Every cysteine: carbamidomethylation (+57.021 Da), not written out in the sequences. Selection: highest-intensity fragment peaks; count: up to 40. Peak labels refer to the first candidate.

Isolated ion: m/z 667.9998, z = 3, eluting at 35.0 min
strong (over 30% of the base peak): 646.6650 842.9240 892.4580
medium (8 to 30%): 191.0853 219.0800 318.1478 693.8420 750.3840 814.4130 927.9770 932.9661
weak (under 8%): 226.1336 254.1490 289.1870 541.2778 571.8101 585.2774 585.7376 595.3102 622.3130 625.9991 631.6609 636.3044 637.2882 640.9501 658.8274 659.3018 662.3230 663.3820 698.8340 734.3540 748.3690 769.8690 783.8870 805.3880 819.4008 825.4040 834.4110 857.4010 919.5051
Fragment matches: 842.9240 (y15++); 892.4580 (y16++); 646.6650 (precursor-CH4SO+++); 318.1478 (b3); 219.0800 (b2); 191.0853 (a2); 750.3840 (y13++); 927.9770 (y17++); 693.8420 (y12++); 814.4130 (y14++); 571.8101 (y10++); 254.1490 (b3-CH4SO); 662.3230 (precursor-NH3+++); 834.4110 (y15-NH3++); 663.3820 (y6); 595.3102 (y16+++); 289.1870 (y3); 857.4010 (b15++)
Peptide call: M(ox)AVGQLDEARHDFVQAAK, 0.99
Modifications: oxidation on M1
Chemical formula: C85H136N26O28S
Precursor error: +1.9 ppm
Explained intensity: 78%
Bonds covered: 9 of 17
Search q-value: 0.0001
From protein: peptidylprolyl isomerase (TGME49_283850, S8F548)
Position in protein: 262-279
Residues the ladder does not order: D7-E8, A9-D12, F13-Q15, A16-K18

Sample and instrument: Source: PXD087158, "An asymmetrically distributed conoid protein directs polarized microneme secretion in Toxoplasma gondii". The sample was prepared from Toxoplasma gondii ME49. Experimental condition: extract: streptavidin enrichment of biotinylated proteins, in-gel tryptic digest. For digestion, trypsin was used.